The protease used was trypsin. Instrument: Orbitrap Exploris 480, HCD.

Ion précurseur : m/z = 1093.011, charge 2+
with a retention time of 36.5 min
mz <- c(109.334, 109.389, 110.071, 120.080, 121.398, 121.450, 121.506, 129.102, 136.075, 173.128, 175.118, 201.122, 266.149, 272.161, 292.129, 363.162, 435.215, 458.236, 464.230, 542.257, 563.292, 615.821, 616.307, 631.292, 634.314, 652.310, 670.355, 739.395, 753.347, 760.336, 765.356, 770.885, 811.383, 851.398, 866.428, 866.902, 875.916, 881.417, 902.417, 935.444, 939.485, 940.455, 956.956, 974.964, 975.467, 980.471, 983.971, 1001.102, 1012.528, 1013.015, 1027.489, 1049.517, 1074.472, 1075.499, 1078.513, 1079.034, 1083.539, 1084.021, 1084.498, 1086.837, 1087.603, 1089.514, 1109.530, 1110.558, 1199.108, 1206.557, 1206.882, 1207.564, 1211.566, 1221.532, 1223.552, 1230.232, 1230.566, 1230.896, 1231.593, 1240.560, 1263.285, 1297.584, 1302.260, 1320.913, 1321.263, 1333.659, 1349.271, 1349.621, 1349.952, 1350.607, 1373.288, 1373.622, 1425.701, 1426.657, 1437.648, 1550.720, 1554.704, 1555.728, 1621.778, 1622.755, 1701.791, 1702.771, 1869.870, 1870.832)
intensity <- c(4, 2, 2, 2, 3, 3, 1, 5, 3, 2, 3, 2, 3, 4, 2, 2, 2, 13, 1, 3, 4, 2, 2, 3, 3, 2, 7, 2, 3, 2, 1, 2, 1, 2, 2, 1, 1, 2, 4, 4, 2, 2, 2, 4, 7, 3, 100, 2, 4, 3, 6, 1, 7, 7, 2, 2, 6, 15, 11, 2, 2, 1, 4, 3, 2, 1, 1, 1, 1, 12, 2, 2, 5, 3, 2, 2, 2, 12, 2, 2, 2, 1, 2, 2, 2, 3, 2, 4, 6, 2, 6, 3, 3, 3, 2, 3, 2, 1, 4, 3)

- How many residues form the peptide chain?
  20 residues long.

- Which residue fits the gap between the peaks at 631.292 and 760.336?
  The separation is 129.044, consistent with glutamate (E) at residue mass 129.043.

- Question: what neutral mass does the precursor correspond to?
  A neutral mass of 2184.007 Da follows from (m/z − 1.00728) × 2.

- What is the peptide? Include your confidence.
  - MSPPAFEKGMENLTSCVTSR: 0.99

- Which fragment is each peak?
  175.118 = y1; 652.310 = y6; 753.347 = y7; 866.428 = y8; 980.471 = y9; 1109.530 = y10; 1240.560 = y11; 1297.584 = y12; 1425.701 = y13; 1554.704 = y14; 1701.791 = y15; 851.398 = y15^2; 1869.870 = y17; 935.444 = y17^2; 983.971 = y18^2; 1027.489 = y19^2; 631.292 = b6; 760.336 = b7; 1223.552 = y11-17; 974.964 = y18-18^2; 975.467 = y18-17^2; 1084.021 = p-18^2; 1084.498 = p-17^2; 173.128 = internal VT-28; 201.122 = internal VT; 266.149 = internal PPA; 542.257 = internal PPAFE; 670.355 = internal PPAFEK; 120.080 = Imm-F

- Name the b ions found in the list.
  b6 and b7.

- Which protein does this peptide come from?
  Tetratricopeptide TPR_2 repeat protein (Amuc_0544, B2UP12), residues 170 to 189.

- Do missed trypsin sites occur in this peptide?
  1 found, after K8.

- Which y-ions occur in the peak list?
  y1, y6, y7, y8, y9, y10, y11, y12, y13, y14, y15, y17, y18 and y19.